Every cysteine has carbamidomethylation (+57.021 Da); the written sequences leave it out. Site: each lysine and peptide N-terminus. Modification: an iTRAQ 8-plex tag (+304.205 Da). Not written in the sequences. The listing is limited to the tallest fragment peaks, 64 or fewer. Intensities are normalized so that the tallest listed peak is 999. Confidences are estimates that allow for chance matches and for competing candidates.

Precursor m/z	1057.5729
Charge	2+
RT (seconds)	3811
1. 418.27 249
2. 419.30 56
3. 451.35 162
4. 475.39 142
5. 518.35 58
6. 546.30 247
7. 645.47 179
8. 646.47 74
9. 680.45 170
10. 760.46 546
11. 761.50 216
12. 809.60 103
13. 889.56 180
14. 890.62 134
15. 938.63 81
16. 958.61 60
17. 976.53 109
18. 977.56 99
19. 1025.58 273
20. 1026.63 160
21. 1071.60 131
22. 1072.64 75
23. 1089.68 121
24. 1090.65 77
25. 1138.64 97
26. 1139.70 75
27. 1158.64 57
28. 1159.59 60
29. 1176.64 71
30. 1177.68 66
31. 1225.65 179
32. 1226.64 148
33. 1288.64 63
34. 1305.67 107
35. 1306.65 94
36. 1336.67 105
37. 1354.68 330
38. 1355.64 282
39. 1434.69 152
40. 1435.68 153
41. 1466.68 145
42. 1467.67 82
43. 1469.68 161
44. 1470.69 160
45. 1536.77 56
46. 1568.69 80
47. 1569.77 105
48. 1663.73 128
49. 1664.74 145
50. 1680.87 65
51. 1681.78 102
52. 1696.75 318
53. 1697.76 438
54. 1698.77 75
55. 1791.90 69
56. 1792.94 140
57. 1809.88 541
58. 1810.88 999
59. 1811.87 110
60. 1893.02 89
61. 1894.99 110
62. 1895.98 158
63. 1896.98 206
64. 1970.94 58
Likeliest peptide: LGAVDESLSEETQK (confidence 0.99)
Modifications: only the fixed ones; Monoisotopic mass: 2113.1364 Da; Matched intensity: 63%; Bond coverage: 12 of 13; From protein: ERO1-like protein alpha (Ero1a, Q8R4A1); Residues: 136-149; Measured neutral mass: 2113.131 Da
Marked peaks: y1 = 451.35; y3 = 680.45; y4 = 809.60; y5 = 938.63; y6 = 1025.58; y7 = 1138.64; y8 = 1225.65; y9 = 1354.68; y10 = 1469.68; y11 = 1568.69; y13 = 1696.75; b1 = 418.27; b2 = 475.39; b3 = 546.30; b4 = 645.47; b5 = 760.46; b6 = 889.56; b7 = 976.53; b8 = 1089.68; b9 = 1176.64; b10 = 1305.67; b11 = 1434.69; b13 = 1663.73; y9-H2O = 1336.67; b7-H2O = 958.61; b8-H2O = 1071.60; b9-H2O = 1158.64; b9-NH3 = 1159.59; b10-NH3 = 1288.64; a3 = 518.35; b1 M+1 = 419.30; b4 M+1 = 646.47; b5 M+1 = 761.50; y6 M+1 = 1026.63; b8-H2O M+1 = 1072.64; b8 M+1 = 1090.65; y7 M+1 = 1139.70; b9 M+1 = 1177.68; y8 M+1 = 1226.64; b10 M+1 = 1306.65; y9 M+1 = 1355.64; b11 M+1 = 1435.68; y10 M+1 = 1470.69; b13 M+1 = 1664.74

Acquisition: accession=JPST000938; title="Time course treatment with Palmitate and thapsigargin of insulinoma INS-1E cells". The sample derives from Rattus rattus. The sample: material: INS-1E insulinoma cells; strain: INS-1E. The proteins underwent trypsin digestion. Instrument and fragmentation method: LTQ Orbitrap Velos, CID. The fragment scans are low resolution (about ±0.5 m/z).